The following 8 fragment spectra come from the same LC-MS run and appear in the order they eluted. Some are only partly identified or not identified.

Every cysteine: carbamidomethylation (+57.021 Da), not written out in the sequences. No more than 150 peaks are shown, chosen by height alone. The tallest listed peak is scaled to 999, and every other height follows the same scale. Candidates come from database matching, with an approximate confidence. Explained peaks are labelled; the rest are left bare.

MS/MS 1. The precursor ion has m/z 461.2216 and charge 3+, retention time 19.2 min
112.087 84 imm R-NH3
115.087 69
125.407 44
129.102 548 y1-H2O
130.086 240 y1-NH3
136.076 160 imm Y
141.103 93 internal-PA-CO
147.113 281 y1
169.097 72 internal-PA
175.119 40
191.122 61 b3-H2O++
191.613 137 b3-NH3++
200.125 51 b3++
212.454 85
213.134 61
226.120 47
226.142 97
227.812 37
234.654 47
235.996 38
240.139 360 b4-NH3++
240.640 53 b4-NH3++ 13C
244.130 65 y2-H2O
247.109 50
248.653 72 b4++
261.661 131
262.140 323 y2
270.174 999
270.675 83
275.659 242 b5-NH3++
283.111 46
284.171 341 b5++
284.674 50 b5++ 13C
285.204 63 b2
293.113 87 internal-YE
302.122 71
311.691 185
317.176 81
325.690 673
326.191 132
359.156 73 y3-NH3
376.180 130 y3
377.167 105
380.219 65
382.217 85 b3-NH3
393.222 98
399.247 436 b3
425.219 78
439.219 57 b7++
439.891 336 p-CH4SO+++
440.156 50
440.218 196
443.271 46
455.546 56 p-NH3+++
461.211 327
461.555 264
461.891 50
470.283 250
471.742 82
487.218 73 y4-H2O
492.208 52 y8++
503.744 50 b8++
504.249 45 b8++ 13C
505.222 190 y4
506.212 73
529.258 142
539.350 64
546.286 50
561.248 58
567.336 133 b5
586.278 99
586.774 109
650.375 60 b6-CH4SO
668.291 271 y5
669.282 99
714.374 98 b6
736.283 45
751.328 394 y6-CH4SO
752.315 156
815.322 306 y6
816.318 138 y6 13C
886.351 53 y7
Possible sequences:
#1 RKNPAM(+15.99)YENDK: 99%
Observed mass: 1380.643 Da | Residues whose order the peaks leave open: R1-K2

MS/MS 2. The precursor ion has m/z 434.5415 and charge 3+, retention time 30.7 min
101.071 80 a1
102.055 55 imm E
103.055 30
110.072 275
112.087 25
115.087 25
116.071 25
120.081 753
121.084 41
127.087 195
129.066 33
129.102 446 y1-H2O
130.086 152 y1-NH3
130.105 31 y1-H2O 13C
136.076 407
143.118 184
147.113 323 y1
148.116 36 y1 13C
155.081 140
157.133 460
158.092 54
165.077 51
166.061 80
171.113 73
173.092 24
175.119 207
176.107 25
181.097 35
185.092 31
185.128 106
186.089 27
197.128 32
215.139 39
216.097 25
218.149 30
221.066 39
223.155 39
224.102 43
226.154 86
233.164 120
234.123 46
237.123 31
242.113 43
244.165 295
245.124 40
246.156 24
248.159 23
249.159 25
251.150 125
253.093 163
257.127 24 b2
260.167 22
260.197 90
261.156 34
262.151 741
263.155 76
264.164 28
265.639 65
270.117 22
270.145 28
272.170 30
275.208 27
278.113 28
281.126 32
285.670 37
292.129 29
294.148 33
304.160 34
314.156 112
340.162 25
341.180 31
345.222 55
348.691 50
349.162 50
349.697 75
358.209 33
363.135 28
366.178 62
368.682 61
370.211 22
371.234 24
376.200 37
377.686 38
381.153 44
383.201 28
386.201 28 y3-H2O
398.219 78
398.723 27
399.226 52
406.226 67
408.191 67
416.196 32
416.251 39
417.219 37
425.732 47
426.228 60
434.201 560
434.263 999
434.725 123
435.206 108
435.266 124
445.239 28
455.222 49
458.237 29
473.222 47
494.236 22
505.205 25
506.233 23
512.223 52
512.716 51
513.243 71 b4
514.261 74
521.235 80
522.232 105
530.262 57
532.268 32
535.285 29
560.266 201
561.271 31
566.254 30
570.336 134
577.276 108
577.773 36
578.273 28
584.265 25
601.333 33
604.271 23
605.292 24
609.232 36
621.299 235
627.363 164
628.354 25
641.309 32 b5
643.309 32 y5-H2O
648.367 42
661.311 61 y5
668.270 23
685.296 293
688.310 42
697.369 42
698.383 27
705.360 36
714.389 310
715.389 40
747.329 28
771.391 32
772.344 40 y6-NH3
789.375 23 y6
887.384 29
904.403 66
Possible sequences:
#1 QQQQQQEEQK: 75%
Observed mass: 1300.603 Da
Likely also present: GPSGPQGIR [z=2] - b2 155.081, y1 175.119, b3 242.113, y3 345.222, y5 570.336, y7 714.389

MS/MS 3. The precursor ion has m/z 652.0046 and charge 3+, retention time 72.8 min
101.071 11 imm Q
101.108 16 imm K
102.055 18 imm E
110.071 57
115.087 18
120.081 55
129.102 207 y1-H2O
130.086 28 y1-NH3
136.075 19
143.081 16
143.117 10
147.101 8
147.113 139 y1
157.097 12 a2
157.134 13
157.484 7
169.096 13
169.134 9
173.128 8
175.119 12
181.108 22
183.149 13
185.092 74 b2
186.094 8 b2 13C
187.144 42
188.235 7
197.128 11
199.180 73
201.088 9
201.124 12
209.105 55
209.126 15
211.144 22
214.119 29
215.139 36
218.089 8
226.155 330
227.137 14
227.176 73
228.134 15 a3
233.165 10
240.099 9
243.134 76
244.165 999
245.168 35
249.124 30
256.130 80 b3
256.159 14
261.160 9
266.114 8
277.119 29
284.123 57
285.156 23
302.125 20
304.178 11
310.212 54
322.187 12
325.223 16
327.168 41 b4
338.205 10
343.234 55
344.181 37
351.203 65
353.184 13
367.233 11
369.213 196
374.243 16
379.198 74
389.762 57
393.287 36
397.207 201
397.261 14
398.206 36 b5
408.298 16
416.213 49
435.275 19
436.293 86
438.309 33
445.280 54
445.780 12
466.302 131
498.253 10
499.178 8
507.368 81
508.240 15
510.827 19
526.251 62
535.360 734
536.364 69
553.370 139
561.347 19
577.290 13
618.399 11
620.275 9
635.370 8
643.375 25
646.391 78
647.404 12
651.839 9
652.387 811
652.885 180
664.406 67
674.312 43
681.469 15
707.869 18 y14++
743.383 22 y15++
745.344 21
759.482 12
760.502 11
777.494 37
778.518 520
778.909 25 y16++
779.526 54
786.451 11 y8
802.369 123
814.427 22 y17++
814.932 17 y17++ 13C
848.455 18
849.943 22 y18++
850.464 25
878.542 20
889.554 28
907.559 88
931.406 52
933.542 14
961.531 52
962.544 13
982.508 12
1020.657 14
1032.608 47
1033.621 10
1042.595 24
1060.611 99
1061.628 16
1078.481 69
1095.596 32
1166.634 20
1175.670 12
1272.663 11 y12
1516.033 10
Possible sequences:
#1 (+42.01)-AAAAAAAAATEQQGSNGPVKK: 90%
Observed mass: 1952.992 Da | Residues whose order the peaks leave open: A1-A2, T10-Q13, G14-K20

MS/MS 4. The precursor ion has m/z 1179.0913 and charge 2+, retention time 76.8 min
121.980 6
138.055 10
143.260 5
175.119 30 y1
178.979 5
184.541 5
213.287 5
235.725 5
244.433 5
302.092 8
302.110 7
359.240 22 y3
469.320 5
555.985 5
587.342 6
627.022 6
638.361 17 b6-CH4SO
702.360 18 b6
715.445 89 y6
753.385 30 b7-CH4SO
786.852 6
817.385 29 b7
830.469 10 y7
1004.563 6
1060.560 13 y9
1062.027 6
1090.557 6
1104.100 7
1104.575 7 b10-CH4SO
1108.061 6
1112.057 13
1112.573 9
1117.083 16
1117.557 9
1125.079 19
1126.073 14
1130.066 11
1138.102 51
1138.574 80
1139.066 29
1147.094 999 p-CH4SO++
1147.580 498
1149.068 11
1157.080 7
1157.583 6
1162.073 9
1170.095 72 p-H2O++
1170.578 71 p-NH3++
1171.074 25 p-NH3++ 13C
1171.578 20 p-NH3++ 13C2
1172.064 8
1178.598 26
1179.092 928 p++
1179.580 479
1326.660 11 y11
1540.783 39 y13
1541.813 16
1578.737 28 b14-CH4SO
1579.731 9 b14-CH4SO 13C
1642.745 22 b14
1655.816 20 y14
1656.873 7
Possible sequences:
#1 LGLM(+15.99)RDDTLHETEDVKEAIR: 90%
Observed mass: 2356.168 Da | Residues whose order the peaks leave open: L1-D6, T8-L9, H10-E11, T12-E13, V15-E17, A18-I19

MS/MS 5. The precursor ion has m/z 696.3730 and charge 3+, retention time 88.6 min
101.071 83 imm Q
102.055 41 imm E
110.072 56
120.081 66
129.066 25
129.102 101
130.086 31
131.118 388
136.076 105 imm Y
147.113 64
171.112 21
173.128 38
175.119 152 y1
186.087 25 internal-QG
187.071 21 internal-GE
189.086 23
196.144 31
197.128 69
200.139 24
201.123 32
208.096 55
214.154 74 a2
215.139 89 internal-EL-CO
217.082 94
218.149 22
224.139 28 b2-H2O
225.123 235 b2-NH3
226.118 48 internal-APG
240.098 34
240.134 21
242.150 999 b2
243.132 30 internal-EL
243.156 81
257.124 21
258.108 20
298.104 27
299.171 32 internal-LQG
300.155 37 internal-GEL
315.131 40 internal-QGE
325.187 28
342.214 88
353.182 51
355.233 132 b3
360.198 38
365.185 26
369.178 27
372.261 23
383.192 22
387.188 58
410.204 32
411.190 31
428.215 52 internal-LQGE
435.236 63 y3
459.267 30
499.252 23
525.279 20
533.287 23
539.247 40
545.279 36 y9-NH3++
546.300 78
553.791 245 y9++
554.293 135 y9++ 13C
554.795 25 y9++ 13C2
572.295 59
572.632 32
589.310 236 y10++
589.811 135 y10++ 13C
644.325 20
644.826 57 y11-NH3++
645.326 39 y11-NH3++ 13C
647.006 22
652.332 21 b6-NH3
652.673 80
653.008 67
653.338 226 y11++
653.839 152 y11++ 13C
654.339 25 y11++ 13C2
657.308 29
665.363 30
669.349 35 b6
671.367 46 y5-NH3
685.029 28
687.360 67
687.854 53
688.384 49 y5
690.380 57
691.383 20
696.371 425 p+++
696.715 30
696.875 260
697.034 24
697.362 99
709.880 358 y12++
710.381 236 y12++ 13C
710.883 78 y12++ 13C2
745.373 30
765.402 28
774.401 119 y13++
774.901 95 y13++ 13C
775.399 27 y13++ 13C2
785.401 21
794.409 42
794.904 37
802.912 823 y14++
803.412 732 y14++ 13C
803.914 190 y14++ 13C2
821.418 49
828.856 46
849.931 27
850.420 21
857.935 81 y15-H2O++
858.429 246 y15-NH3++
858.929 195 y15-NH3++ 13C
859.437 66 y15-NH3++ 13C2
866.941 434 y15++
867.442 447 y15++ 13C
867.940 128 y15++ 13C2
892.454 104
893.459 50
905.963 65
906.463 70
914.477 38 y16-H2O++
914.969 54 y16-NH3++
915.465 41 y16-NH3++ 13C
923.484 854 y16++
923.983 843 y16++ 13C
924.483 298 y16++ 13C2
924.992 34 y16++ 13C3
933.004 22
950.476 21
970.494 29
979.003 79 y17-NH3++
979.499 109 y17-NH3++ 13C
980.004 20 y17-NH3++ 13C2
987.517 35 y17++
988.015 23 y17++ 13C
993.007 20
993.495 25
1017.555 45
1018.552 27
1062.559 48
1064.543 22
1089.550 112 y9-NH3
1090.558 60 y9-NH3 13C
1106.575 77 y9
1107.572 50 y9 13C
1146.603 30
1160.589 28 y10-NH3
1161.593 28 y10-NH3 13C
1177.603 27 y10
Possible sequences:
#1 LQLQGELQAPGTYPRPYR: 99%
Observed mass: 2086.097 Da | Residues whose order the peaks leave open: P10-Y13, P14-R15, P16-Y17

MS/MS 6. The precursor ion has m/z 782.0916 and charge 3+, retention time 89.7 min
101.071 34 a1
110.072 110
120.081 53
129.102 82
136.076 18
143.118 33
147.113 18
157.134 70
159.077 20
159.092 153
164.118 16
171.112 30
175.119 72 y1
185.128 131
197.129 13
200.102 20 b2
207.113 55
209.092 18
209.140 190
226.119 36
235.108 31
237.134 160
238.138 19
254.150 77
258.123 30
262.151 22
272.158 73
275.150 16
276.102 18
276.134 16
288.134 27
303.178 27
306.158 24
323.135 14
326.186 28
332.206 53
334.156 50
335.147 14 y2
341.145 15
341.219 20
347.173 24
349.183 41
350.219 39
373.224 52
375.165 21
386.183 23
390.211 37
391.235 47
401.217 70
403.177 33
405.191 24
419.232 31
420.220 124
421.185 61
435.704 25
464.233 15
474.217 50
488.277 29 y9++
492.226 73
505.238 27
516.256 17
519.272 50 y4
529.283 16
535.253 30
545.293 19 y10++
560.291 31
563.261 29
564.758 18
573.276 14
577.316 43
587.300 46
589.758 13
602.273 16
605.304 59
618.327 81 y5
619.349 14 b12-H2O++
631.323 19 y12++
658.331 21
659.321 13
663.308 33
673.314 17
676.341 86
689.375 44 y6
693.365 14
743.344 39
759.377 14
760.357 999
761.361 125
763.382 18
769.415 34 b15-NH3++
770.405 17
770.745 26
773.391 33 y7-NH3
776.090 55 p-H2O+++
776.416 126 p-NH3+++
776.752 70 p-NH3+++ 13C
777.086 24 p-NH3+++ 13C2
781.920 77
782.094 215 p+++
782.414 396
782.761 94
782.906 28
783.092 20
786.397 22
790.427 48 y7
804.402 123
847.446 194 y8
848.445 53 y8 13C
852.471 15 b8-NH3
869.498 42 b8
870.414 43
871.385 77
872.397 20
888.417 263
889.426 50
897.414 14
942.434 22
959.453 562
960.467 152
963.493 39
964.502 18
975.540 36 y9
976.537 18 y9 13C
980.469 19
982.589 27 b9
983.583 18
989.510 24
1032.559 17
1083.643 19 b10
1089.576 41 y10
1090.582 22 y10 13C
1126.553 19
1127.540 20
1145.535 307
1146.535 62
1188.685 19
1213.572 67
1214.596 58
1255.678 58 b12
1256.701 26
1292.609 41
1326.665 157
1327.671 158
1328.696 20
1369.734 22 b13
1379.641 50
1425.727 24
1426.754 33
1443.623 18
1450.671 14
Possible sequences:
#1 QAGIRVIMITGDNKGTAVAICR: 99%
Observed mass: 2343.253 Da | Residues whose order the peaks leave open: Q1-A2, G3-M8, G11-D12, A19-I20
Likely also present: LASFWAQPQDASSR [z=2] - b2 185.128, y2 262.151, b3 272.158, y3 349.183, b4 419.232, y4 420.220, y6 663.308, y7 760.357, b7 804.402, y8 888.417, y9 959.453, y10 1145.535, y11 1292.609, y12 1379.641, y13 1450.671

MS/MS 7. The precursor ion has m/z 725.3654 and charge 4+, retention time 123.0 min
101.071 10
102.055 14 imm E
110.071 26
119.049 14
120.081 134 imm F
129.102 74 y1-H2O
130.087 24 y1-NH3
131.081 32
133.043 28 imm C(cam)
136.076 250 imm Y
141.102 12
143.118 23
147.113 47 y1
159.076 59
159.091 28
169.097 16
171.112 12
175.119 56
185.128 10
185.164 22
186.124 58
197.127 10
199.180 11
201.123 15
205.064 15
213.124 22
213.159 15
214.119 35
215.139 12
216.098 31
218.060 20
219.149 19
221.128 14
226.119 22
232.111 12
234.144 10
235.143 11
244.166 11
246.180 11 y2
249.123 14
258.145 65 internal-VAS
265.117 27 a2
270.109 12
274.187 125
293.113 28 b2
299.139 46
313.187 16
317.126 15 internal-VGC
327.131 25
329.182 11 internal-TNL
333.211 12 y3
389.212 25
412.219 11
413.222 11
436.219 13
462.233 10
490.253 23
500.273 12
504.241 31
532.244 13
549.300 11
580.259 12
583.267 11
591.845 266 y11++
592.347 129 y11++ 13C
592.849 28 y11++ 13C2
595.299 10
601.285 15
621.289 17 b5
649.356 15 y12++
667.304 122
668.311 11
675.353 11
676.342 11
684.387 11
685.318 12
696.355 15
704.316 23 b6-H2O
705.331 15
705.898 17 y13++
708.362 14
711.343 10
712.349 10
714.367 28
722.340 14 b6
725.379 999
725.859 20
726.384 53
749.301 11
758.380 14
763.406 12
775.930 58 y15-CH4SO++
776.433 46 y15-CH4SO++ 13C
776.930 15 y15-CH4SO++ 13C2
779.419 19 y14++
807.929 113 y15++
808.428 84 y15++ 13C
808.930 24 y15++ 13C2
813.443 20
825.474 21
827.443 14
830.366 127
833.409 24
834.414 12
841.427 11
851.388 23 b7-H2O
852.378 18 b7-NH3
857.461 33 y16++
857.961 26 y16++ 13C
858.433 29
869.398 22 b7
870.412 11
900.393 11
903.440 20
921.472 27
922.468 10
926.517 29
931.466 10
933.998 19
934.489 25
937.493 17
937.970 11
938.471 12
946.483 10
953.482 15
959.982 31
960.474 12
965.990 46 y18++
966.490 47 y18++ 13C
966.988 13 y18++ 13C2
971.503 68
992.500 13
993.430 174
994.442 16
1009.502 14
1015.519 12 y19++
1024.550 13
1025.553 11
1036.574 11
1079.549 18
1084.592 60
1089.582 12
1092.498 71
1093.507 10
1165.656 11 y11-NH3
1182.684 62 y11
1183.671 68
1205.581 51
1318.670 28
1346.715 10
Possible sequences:
#1 YETNLTFVGCVGM(+15.99)LDPPRIEVASSVK: 99%
Observed mass: 2897.432 Da | Residues whose order the peaks leave open: Y1-E2, T3-L5, G9-C10, P16-S23

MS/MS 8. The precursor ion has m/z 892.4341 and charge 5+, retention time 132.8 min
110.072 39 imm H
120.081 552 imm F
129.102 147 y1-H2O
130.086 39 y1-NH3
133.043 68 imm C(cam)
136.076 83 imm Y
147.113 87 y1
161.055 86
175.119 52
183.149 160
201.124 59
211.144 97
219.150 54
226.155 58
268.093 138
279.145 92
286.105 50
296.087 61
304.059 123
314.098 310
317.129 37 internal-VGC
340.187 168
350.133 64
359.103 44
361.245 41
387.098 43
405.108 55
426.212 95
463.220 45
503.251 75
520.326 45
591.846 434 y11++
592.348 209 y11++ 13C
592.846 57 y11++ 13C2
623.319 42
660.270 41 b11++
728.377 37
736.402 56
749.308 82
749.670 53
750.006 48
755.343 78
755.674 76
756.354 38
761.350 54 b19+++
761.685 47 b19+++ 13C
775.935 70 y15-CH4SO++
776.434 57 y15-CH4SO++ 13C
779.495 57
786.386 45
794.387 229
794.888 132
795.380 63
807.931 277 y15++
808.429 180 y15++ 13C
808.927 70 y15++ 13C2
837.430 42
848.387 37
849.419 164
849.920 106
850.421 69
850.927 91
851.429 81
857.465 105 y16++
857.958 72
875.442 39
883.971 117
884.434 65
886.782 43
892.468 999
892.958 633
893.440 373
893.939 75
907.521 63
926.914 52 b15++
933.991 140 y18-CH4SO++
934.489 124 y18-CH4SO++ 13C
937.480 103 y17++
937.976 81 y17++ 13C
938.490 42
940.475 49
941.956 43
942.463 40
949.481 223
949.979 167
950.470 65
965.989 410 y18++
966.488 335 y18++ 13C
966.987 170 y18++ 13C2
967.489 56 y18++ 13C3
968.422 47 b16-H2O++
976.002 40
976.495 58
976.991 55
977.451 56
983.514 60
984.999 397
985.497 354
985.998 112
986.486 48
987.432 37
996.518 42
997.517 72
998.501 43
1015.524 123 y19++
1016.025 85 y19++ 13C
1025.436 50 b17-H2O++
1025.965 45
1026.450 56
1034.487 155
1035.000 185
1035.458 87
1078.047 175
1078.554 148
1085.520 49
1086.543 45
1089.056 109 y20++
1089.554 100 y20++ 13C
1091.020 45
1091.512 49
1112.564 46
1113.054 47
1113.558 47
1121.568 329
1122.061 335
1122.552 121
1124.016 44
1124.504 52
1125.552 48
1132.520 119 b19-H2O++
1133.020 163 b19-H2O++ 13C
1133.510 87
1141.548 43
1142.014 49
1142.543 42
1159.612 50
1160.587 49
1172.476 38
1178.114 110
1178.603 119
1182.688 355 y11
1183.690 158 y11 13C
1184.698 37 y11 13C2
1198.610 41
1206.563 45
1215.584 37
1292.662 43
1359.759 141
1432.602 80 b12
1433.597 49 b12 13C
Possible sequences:
#1 EEM(+15.99)HLEDSANFIKYETNLTFVGCVGM(+15.99)LDPPRIEVASSVK: 90%
Observed mass: 4457.134 Da | Residues whose order the peaks leave open: E1-F11, K13-E15, T16-T19, G25-D28, P29-V38

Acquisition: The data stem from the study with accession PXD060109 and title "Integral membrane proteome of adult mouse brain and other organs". The material is from Mus musculus. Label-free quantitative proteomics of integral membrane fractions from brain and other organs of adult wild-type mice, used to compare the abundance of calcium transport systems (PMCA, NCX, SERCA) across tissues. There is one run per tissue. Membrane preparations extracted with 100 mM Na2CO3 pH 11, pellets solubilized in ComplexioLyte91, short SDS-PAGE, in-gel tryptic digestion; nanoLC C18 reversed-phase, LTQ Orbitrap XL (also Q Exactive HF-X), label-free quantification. Sample details: genotype: wild type; material: heart; extract: integral membrane fraction (carbonate-extracted); time: adult. The peptides result from digestion with trypsin.